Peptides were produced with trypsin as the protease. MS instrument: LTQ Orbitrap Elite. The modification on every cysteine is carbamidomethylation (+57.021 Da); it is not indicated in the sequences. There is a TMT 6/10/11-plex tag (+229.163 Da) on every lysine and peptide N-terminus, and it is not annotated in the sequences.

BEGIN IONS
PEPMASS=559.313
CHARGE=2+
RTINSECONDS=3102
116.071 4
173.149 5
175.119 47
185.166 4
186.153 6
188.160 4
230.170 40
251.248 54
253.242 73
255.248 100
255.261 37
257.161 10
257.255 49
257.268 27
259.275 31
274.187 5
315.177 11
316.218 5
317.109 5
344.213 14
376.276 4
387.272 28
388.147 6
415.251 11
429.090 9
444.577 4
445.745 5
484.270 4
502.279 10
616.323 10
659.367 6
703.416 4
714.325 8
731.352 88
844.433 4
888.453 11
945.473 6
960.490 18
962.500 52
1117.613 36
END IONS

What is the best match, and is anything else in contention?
{"NASNDIVR": 0.99}

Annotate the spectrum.
731.35 -> b5, 175.12 -> y1, 230.17 -> whole tag, 1117.61 -> precursor, 387.27 -> y3, 344.21 -> b1, 415.25 -> b2, 502.28 -> b3, 616.32 -> b4, 257.16 -> y2-NH3, 714.33 -> b5-NH3, 388.15 -> ASND internal, 274.19 -> y2, 316.22 -> a1, 317.11 -> SND internal, 844.43 -> b6, 484.27 -> b3-H2O